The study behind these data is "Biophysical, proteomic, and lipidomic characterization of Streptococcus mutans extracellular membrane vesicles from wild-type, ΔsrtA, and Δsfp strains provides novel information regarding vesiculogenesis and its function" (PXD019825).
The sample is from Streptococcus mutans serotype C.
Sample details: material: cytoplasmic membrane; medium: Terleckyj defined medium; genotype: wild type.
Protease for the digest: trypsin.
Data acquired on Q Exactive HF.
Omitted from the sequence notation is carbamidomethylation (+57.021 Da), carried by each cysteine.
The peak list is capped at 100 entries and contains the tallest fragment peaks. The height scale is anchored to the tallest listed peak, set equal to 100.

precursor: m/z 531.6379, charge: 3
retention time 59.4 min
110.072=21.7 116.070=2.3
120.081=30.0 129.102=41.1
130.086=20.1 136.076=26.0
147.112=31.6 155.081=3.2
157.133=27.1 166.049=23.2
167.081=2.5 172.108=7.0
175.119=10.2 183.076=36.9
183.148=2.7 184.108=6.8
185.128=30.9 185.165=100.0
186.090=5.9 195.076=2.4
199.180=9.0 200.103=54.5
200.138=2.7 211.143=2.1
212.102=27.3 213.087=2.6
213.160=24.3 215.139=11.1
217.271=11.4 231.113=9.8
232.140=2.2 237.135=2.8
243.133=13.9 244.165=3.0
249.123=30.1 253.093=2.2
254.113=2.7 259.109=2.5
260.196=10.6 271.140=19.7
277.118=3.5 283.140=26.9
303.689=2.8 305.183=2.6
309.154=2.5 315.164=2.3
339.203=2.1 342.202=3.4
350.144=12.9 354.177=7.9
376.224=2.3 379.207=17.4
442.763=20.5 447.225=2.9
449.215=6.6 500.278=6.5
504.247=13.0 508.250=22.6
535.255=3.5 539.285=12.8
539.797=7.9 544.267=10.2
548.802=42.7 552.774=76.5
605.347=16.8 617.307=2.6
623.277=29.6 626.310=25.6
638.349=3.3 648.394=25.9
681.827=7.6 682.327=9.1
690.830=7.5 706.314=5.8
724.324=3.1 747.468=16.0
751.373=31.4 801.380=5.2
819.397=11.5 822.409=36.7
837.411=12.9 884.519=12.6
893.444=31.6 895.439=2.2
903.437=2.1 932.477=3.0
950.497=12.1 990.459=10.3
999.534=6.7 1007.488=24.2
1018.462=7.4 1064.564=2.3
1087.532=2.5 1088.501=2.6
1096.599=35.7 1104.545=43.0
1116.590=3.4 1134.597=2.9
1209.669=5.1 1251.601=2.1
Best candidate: AQAILPDHVSTSLIK
Certainty: 99%
Formula: C71H121N19O22
Calculated mass: 1591.8934 Da
Species: Streptococcus mutans
Neutral mass: 1591.892 Da
Order taken from the database: A1-Q2, S10-L13
Annotation:
b2: 200.103
y10^2: 548.802
y1-H2O: 129.102
b2-NH3: 183.076
y10: 1096.599
y1: 147.112
y6: 648.394
immonium H: 110.072
y8^2: 442.763
y1-NH3: 130.086
b3: 271.140
y11^2: 605.347
y7: 747.468
int(PDH): 350.144
y8: 884.519
y2: 260.196
y10-H2O^2: 539.797
a2: 172.108
y9: 999.534
int(PDHV): 449.215
y9^2: 500.278
y11: 1209.669
b3-NH3: 254.113
Apparently also in the isolation window: VIEFPNAAKDEFGR (3+, m/z 531.61): y1 175.119, b2 213.160, y2 232.140, b3 342.202, y3 379.207, y4 508.250, y5 623.277, y6 751.373, y7 822.409, y8 893.444, y9 1007.488, y10 1104.545